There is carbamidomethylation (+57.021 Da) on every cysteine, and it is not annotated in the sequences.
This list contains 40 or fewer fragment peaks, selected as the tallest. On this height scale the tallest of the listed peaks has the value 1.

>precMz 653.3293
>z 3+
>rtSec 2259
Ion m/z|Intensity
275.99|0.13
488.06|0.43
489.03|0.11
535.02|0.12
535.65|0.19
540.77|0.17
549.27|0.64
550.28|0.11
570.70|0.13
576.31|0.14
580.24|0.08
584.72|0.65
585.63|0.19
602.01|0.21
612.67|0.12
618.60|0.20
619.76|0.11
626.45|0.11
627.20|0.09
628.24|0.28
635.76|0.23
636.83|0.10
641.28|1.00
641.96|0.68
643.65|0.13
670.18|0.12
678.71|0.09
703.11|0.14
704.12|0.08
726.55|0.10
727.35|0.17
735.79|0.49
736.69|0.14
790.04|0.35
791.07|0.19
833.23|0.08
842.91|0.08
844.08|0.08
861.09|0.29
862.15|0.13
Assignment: YASQHLVANIASTNPDTR
Estimated probability: 0.90
Molecular formula: C83H132N26O29 | Calculated monoisotopic mass: 1956.9654 Da | Mass error: +0.4 ppm | Cleavages seen: 7 of 17 | Precursor neutral mass: 1956.966 Da
Fragment matches: 275.99 is y2; 488.06 is y4; 602.01 is y5; 703.11 is y6; 790.04 is y7; 861.09 is y8; 580.24 is y11 2+; 549.27 is b10 2+; 584.72 is b11 2+; 628.24 is b12 2+; 678.71 is b13 2+; 735.79 is b14 2+; 489.03 is y4 isotope; 704.12 is y6 isotope; 791.07 is y7 isotope

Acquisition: Protease: trypsin. MS/MS fragmentation: CID. Fragment m/z values are accurate only to about 0.5.